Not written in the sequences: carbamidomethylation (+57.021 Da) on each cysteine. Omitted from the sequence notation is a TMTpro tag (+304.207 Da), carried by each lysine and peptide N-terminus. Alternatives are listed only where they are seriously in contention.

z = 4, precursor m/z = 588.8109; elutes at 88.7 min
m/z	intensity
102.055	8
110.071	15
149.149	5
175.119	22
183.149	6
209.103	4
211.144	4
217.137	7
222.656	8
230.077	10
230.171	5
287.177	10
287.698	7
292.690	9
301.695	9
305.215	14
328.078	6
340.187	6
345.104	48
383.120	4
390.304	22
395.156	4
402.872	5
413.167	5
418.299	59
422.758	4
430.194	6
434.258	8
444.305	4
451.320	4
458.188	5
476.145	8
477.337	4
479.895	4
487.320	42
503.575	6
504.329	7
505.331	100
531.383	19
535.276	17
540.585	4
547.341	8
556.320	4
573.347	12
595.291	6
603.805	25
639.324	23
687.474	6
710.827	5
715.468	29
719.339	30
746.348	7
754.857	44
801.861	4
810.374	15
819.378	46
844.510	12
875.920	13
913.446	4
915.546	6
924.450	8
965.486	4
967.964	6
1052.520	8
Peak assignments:
| m/z | ion |
|---|---|
| 175.12 | y1 |
| 444.31 | y3 |
| 222.66 | y3^2 |
| 573.35 | y4 |
| 287.18 | y4^2 |
| 535.28 | y8^2 |
| 603.81 | y9^2 |
| 402.87 | y9^3 |
| 639.32 | y10^2 |
| 719.34 | y11^2 |
| 479.90 | y11^3 |
| 754.86 | y12^2 |
| 503.58 | y12^3 |
| 819.38 | y13^2 |
| 875.92 | y14^2 |
| 924.45 | y15^2 |
| 967.96 | y16^2 |
| 418.30 | b1 |
| 505.33 | b2 |
| 715.47 | b4 |
| 844.51 | b5 |
| 915.55 | b6 |
| 556.32 | y4-17 |
| 965.49 | y7-17 |
| 1052.52 | y8-17 |
| 595.29 | y9-17^2 |
| 710.83 | y11-17^2 |
| 746.35 | y12-17^2 |
| 810.37 | y13-18^2 |
| 487.32 | b2-18 |
| 390.30 | a1 |
| 477.34 | a2 |
| 687.47 | a4 |
| 183.15 | int PL-28 |
| 209.10 | int AH |
| 211.14 | int PL |
| 340.19 | int PLE |
| 102.06 | imm(E) |
| 110.07 | imm(H) |
| 305.22 | whole tag |
Leading candidate: LSPLEACAHSFFDELRR
Confidence: 0.99
Other possibilities: none found
Formula: C98[13C]7H163N27[15N]2O30S
Mass error: +5.4 ppm
Intensity explained: 77%
Bonds covered: 12 of 16
Species: Mus musculus
Order not shown by the fragments: S10-D13, L15-R16

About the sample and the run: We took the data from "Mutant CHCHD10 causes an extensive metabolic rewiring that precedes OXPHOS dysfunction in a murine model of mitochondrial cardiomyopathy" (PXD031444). Species of origin: Mus musculus. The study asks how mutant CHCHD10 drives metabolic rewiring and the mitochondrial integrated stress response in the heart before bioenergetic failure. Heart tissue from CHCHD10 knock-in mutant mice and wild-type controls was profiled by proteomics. The sample: material: heart. The protein sample was treated with trypsin for digestion. MS instrument: Orbitrap Fusion Lumos | fragmentation: HCD.